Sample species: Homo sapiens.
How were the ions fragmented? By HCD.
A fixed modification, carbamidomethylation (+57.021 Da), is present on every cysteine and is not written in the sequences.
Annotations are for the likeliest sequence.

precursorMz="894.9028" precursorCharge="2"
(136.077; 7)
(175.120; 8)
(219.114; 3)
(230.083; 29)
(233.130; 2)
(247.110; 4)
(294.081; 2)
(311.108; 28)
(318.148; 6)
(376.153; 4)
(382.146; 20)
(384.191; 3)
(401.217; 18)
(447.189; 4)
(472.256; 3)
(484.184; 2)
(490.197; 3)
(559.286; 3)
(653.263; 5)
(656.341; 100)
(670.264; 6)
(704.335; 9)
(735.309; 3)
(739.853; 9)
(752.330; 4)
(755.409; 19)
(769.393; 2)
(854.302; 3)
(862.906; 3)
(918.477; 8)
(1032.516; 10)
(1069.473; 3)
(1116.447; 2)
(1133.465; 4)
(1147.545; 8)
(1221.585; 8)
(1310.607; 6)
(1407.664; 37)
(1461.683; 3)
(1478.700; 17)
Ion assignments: 175.120 -> y1 | 401.217 -> y3 | 472.256 -> y4 | 559.286 -> y5 | 656.341 -> y6 | 755.409 -> y7 | 918.477 -> y8 | 1032.516 -> y9 | 1147.545 -> y10 | 1310.607 -> y11 | 1407.664 -> y12 | 704.335 -> y12++ | 1478.700 -> y13 | 739.853 -> y13++ | 311.108 -> b2 | 382.146 -> b3 | 1133.465 -> b9 | 384.191 -> y3-NH3 | 1461.683 -> y13-NH3 | 247.110 -> b2-CH4SO | 318.148 -> b3-CH4SO | 854.302 -> b7-NH3 | 1069.473 -> b9-CH4SO | 1116.447 -> b9-NH3 | 862.906 -> p-CH4SO++ | 376.153 -> internal PYD | 447.189 -> internal APYD | 490.197 -> internal PYDN | 653.263 -> internal PYDNY | 752.330 -> internal PYDNYV | 136.077 -> immonium Y
Leading candidate: YM[Oxidation]APYDNYVPSAPER
Estimated probability: 99%
Molecular formula: C80H113N19O26S
Calculated mass: 1787.7825 Da
Precursor error: +4.8 ppm
Explained intensity: 86%
Cleavages seen: 12 of 14
From protein: Platelet-derived growth factor receptor beta (PDGFRB, P09619)
Residues: 771-785
Protein's organism: Homo sapiens
Neutral mass: 1787.791 Da
Residues the ladder does not order: Y1-M2, P13-E14